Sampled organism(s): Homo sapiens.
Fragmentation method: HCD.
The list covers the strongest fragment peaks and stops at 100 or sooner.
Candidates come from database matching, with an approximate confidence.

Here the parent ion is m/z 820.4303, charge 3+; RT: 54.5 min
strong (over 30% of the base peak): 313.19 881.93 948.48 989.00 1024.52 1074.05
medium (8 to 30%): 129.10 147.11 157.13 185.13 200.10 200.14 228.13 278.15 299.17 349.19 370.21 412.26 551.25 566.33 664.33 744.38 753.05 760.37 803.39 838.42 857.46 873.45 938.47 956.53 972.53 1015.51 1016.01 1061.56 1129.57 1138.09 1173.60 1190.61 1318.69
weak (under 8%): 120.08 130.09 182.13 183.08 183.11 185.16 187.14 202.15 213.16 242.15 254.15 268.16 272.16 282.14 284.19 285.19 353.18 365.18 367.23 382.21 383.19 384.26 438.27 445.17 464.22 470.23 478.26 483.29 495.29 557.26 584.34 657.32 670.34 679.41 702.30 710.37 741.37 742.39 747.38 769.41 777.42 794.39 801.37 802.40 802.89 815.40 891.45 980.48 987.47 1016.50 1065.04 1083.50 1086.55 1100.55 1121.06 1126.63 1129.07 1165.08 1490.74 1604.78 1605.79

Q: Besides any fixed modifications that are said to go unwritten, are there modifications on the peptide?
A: The answer is no.

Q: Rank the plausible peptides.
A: IAQVATISANGDKEIGNIISDAMK
Probability correct: 0.99

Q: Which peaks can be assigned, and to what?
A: y1 +K 147.11, y2 +M 278.15, y3 +A 349.19, y4 +D 464.22, y5 +S 551.25, y6 +I 664.33, y7 +I 777.42, y8 +N 891.45, y9 +G 948.48, y10 +I 1061.56, y11 +E 1190.61, y12 +K 1318.69, y14 +GD 1490.74, y15 +N 1604.78, y15 2+ 802.89, y16 2+ +A 838.42, y17 2+ +S 881.93, y18 2+ +I 938.47, y19 2+ +T 989.00, y20 2+ +A 1024.52, y21 2+ +V 1074.05, y22 2+ +Q 1138.09, y23 2+ +A 1173.60, b2 +IA 185.13, b3 +Q 313.19, b4 +V 412.26, b5 +A 483.29, b6 +T 584.34, y1-H2O 129.10, y1-NH3 130.09, y8-H2O 873.45, y15-NH3 2+ 794.39, y19-NH3 2+ 980.48, y20-H2O 2+ 1015.51, y20-NH3 2+ 1016.01, y21-H2O 2+ 1065.04, y22-H2O 2+ 1129.07, y22-NH3 2+ 1129.57, y23-NH3 2+ 1165.08, b6-H2O 566.33, b7-H2O 679.41, a2 157.13, a3 285.19, a4 384.26, internal AQ 200.10, internal QV-CO 200.14, internal QV 228.13, internal VAT-H2O 254.15, internal VAT 272.16, internal AQV 299.17, internal AQVA 370.21, y15 2+ 13C 803.39, y15 13C 1605.79

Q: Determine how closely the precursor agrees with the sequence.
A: Theoretical m/z = 820.4319, thus error = -1.9 ppm.

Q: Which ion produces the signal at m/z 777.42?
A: Ion y7 is the peak at m/z 777.42: the last 7 residues (IISDAMK), charge 1+.